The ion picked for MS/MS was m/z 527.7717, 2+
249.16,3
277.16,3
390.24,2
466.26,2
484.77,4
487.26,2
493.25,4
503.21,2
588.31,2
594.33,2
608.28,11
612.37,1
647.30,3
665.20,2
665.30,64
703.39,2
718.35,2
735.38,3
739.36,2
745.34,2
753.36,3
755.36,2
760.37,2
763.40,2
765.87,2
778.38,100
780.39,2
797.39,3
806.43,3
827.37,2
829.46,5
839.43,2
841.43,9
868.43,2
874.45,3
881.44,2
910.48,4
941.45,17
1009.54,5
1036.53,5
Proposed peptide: LYLGDFNGR
Probability correct: 0.99
Chemical formula: C48H71N13O14 | Calculated monoisotopic mass: 1053.5243 Da | Precursor error: +4.3 ppm | Bond coverage: 5 of 8 | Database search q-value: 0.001 | Order not fixed by the main ion series: F6-R9
Identified fragments:
- 778.38: y(7)
- 665.30: y(6)
- 941.45: y(8)
- 608.28: y(5)
- 493.25: y(4)
- 249.16: a(2)
- 390.24: b(3)
- 760.37: y(7)-H2O

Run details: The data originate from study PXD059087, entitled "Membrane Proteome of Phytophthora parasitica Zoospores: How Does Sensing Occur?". The sample originates from Phytophthora nicotianae. enzyme=trypsin. Tandem mass spectra were obtained on timsTOF Pro.